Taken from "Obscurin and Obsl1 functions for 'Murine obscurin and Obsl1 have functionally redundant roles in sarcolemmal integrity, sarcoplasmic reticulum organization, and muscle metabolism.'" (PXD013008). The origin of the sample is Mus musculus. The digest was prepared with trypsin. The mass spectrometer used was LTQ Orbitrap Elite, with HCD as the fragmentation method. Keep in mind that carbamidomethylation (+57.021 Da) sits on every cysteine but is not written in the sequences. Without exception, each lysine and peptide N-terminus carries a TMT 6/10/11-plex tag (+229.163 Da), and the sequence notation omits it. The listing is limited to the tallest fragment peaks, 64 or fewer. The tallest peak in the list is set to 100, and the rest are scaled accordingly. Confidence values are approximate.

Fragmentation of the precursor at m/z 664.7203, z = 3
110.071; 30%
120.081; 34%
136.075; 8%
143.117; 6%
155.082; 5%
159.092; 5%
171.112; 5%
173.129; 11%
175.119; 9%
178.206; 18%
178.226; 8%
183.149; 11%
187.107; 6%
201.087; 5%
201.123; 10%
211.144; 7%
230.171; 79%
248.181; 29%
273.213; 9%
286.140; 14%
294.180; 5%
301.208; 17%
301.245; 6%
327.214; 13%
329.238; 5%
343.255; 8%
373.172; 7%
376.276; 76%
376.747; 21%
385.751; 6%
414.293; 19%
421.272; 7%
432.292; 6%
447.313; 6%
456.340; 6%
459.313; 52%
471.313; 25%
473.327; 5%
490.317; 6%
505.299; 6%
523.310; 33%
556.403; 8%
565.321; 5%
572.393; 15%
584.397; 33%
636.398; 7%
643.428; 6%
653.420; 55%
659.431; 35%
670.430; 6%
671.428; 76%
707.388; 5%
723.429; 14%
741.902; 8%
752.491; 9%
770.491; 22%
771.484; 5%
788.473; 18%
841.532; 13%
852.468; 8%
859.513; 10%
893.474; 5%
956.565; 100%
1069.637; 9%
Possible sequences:
- AIGLSVADLAESIM[Oxidation]K - almost certain, 99%
Modifications: oxidation on M14
Theoretical neutral mass: 1991.1379 Da
Error: +0.6 ppm
Share of listed intensity explained: 73%
Bond coverage: 14 of 14
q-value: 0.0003
Protein match: L-lactate dehydrogenase A chain (Ldha, P06151)
Location: 251-265
Organism: Mus musculus
Termini: one end was not made by the enzyme
Fragment annotation: {"int. IG-CO": 143.117, "int. IG": 171.112, "int. LS-CO": 173.129, "int. SV": 187.107, "int. AE": 201.087, "int. LS": 201.123, "cleaved tag": 230.171, "a1": 273.213, "int. VAD": 286.140, "b1": 301.208, "int. SVAD": 373.172, "y1": 376.276, "b2": 414.293, "y2-CH4SO": 459.313, "b3": 471.313, "y2-H2O": 505.299, "y2": 523.310, "a4": 556.403, "y3-CH4SO": 572.393, "b4": 584.397, "y3": 636.398, "b5-H2O": 653.420, "y4-CH4SO": 659.431, "b5": 671.428, "y4": 723.429, "b6-H2O": 752.491, "b6": 770.491, "y5-CH4SO": 788.473, "b7": 841.532, "y5": 852.468, "y6-CH4SO": 859.513, "b8": 956.565, "b9": 1069.637}